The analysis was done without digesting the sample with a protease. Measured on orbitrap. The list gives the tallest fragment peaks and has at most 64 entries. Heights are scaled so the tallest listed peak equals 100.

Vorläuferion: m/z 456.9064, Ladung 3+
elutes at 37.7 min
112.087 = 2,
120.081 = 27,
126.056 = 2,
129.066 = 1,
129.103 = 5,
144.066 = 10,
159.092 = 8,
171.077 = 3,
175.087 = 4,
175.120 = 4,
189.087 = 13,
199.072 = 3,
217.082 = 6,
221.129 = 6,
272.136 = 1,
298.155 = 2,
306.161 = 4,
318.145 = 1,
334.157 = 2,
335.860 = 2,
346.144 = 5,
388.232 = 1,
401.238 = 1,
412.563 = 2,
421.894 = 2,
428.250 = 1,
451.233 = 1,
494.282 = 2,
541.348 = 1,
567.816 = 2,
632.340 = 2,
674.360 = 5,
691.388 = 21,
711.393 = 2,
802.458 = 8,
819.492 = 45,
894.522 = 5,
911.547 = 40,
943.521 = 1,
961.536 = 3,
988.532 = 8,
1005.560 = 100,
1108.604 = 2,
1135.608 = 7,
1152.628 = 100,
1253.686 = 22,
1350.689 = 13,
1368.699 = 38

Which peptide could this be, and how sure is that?
DTFWKGTTRTR (0.99)

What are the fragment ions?
112.087 R-17 immonium | 120.081 F immonium | 159.092 W immonium | 175.120 y1 | 189.087 a2 | 199.072 b2-18 | 217.082 b2 | 306.161 int(FW-28) | 334.157 int(FW) | 335.860 y8^3 | 346.144 b3-18 | 401.238 y7-18^2 | 451.233 precursor-17^3 | 494.282 y8-18^2 | 567.816 y9-18^2 | 674.360 y6-17 | 691.388 y6 | 802.458 y7-17 | 819.492 y7 | 988.532 y8-17 | 1005.560 y8 | 1135.608 y9-17 | 1152.628 y9 | 1253.686 y10